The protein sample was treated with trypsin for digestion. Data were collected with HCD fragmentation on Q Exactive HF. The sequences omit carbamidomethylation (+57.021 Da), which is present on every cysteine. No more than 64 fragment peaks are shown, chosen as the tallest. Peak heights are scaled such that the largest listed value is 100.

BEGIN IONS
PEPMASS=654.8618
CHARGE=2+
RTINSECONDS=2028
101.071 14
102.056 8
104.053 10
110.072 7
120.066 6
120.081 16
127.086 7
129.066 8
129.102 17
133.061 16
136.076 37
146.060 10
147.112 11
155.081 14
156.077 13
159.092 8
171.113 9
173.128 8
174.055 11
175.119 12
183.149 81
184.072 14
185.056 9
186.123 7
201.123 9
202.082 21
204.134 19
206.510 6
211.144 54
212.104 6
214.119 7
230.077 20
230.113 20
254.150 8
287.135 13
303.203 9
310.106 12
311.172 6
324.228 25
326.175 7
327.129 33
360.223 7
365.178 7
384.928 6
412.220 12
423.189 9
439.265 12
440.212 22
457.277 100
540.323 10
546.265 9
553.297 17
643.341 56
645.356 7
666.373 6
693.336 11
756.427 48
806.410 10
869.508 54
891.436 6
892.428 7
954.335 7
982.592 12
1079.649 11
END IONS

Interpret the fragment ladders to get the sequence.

The precursor at m/z 654.8618 with charge 2+ has a neutral mass of 1307.709 Da.

y ions, from the C-terminus, starting at water plus a proton (19.018):
y1 147.112: +128.094 = K
y2 204.134: +57.022 = G
y3 303.203: +99.069 = V
y4 360.223: +57.020 = G
y5 457.277: +97.054 = P
y ion 643.341: +186.064 = maybe W, or A + D, or E + G; order not shown
y ion 756.427: +113.086 = L/I
y ion 869.508: +113.081 = L/I
y ion 982.592: +113.084 = L/I
y ion 1079.649: +97.057 = P
Intact peptide (MH+) less the final y ion: 229.07 = maybe D + N; order not shown

Starting from a proton (1.007), the b series reads from the N-terminus:
b2 230.077: +229.070 = maybe D + N; order not shown
b3 327.129: +97.052 = P
b4 440.212: +113.083 = L/I
b5 553.297: +113.085 = L/I

Sequence with mass gaps: [gap 229.070]PLLL[gap 186.064]PGVGK. L = Leu or Ile.

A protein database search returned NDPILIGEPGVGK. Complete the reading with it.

ND weighs 229.070, for the gap of 229.070.
GE weighs 186.064, for the gap of 186.064.
Calculated mass 1307.709 Da; observed 1307.709 Da.

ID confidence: confident, 99%
Annotated peaks: 147.112 y1; 204.134 y2; 303.203 y3; 360.223 y4; 457.277 y5; 643.341 y7; 756.427 y8; 869.508 y9; 982.592 y10; 1079.649 y11; 540.323 y11^2+; 230.077 b2; 327.129 b3; 440.212 b4; 553.297 b5; 129.102 y1-H2O; 186.123 y2-H2O; 310.106 b3-NH3; 423.189 b4-NH3; 202.082 a2; 412.220 a4; 127.086 internal PG-CO; 155.081 internal PG; 171.113 internal IG; 183.149 internal PI-CO; 211.144 internal PI; 214.119 internal GVG; 254.150 internal PGV; 311.172 internal PGVG; 324.228 internal PIL; 102.056 imm E